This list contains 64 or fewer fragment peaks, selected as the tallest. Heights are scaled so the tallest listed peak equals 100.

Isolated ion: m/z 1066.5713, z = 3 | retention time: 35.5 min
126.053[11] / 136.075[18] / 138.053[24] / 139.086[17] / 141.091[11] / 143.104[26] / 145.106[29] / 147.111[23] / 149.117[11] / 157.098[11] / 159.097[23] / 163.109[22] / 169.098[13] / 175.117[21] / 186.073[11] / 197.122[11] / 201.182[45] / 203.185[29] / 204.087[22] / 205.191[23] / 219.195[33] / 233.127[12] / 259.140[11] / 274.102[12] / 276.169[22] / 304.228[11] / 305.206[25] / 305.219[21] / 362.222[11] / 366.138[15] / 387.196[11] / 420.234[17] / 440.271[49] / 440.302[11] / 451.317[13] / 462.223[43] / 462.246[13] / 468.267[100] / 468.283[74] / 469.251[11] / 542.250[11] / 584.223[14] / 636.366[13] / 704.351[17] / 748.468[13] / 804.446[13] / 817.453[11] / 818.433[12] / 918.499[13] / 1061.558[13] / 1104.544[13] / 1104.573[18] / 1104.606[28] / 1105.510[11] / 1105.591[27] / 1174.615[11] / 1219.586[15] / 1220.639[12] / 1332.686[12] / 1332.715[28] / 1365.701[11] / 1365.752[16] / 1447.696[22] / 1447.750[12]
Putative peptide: (+304.21)-YPALTK(+304.21)PENQDIDWTLLEGETR [99%]
PTMs: an iTRAQ 8-plex tag on the N-terminus and an iTRAQ 8-plex tag on K6 | Molecular formula: C129[13C]14H225N35[15N]2O45 | Explained intensity: 27% | Protein match: Plastin-3 (PLS3, A0ABI7VY50) | Species: Felis catus | Observed mass: 3196.692 Da | Residues whose order the peaks leave open: P2-A3, L4-T5, K6-Q10, L17-E18, G19-E20
Fragment assignments: [(468.28, "b1"), (462.22, "y4"), (1447.70, "y12"), (276.17, "y2"), (175.12, "y1"), (136.08, "imm. Y"), (1104.57, "y9"), (704.35, "y6"), (1219.59, "y10"), (636.37, "b3"), (918.50, "y8"), (1332.69, "y11"), (387.20, "y3-H2O"), (259.14, "y2-NH3"), (817.45, "y7"), (1174.62, "y17++"), (1365.70, "y21++")]

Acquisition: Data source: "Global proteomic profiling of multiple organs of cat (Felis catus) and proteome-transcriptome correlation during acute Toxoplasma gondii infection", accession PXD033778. The sample originates from Felis catus. Recorded for this sample: time: 7 days post-infection. Proteolytic enzyme: trypsin. Measured on TripleTOF 5600.